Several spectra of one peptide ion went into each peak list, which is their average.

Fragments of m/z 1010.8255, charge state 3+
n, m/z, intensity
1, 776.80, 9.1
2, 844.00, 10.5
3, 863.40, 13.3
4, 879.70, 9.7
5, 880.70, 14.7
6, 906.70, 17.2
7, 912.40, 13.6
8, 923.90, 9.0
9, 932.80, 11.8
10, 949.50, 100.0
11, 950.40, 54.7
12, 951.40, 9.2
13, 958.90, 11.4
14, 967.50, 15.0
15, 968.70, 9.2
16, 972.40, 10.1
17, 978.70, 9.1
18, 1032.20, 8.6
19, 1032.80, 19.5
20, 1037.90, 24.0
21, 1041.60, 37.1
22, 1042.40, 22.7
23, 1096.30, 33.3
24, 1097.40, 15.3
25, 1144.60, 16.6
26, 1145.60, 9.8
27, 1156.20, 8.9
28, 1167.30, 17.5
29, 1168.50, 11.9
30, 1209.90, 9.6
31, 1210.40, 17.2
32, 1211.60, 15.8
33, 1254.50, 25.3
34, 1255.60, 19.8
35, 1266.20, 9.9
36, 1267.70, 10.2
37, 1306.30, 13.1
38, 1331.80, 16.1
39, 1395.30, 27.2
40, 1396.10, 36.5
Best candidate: LQQELMTLMMSGDKGISAFPESDNLFK - confident, 99%
Mods: none
Elemental formula: C132H212N32O43S3
Calculated mass: 3029.4548 Da
Share of listed intensity explained: 54%
Bonds covered: 10 of 26
Source protein: Ubiquitin-conjugating enzyme E2 C (UBE2C, O00762)
Organism: Homo sapiens
Stretches of unproven order: L1-Q2, Q3-L5, T7-M10, G12-D13, K14-I16, P20-K27
Fragment annotation:
m/z 949.50: y8
m/z 950.40: y8 isotope
m/z 1041.60: b19²⁺
m/z 1096.30: y9
m/z 1395.30: y25²⁺
m/z 1254.50: y11
m/z 1167.30: y10
m/z 1210.40: y22²⁺
m/z 906.70: y17²⁺
m/z 1144.60: y21²⁺
m/z 1097.40: y9 isotope
m/z 1306.30: b11
m/z 1168.50: y10 isotope
m/z 958.90: b18-H2O²⁺
m/z 776.80: y14²⁺

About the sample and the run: The analysed material came from Homo sapiens. For these spectra the fragmentation method was CID. Expect fragment mass errors of up to 0.5 m/z.